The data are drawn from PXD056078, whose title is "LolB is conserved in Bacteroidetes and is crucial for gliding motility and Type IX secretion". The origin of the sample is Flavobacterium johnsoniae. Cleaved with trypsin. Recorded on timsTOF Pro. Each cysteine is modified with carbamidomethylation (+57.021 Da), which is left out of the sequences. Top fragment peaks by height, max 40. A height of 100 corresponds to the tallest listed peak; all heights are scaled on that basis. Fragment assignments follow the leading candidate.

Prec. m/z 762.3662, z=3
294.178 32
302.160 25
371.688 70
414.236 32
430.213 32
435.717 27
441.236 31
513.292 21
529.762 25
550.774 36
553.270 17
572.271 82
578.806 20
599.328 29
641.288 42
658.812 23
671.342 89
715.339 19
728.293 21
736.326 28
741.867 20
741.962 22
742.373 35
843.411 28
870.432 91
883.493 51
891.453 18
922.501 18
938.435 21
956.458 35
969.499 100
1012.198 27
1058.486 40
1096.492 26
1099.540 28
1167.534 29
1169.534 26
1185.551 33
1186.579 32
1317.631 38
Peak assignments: 294.178 y(2) +FK, 599.328 y(5) +SAF, 956.458 y(8) +NDQ, 1185.551 y(10) +QT, 658.812 y(11)^2 +M, 572.271 b(6), 671.342 b(7) +V, 742.373 b(8) +A, 870.432 b(10) +AG, 969.499 b(11) +V, 938.435 y(8)-H2O, 1167.534 y(10)-H2O
Proposed sequence: TQAEAAVAAGVMQTNDQSAFFK (prob. 0.90)
Mods: none; Chemical formula: C98H153N27O34S; Mass error: -1.1 ppm; Share of listed intensity explained: 42%; Protein: RagB/SusD domain protein (Fjoh_2044, A5FI96); Protein positions: 241-262